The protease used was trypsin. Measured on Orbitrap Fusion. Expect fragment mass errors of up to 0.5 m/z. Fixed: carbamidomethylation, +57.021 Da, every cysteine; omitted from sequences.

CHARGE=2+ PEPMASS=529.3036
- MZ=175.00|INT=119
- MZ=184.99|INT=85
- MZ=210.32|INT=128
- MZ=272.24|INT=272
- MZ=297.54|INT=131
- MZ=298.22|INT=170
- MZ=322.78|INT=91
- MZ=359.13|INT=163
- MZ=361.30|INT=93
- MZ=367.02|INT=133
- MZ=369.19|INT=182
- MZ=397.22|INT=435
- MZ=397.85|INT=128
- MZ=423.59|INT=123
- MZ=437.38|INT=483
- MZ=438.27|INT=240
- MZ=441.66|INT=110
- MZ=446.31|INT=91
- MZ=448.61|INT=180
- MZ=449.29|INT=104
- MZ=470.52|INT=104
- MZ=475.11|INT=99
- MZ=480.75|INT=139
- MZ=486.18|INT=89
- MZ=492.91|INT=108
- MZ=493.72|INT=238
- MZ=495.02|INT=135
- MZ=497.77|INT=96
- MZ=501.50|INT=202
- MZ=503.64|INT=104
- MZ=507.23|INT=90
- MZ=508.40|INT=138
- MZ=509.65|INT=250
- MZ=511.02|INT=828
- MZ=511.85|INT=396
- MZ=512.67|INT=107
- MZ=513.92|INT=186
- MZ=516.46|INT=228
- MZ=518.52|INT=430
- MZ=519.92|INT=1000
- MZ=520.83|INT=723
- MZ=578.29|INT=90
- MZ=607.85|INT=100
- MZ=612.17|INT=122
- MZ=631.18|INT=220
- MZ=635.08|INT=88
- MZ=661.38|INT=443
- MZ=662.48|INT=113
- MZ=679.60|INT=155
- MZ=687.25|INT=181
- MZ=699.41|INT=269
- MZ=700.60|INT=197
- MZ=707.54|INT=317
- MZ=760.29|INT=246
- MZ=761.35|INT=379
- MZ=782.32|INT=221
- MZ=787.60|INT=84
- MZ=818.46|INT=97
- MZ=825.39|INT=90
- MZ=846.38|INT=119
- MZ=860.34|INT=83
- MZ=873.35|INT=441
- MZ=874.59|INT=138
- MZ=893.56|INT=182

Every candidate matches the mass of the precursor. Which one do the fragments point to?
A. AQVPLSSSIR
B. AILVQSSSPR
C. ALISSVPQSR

B

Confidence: 99%
Assigned peaks:
175.00,y1 +R
272.24,y2 +P
359.13,y3 +S
446.31,y4 +S
661.38,y6 +QS
760.29,y7 +V
873.35,y8 +L
437.38,y8 2+
184.99,b2 +AI
298.22,b3 +L
397.22,b4 +V
699.41,b7 +QSS
507.23,b5-H2O
369.19,a4
519.92,precursor-H2O 2+
662.48,y6 isotope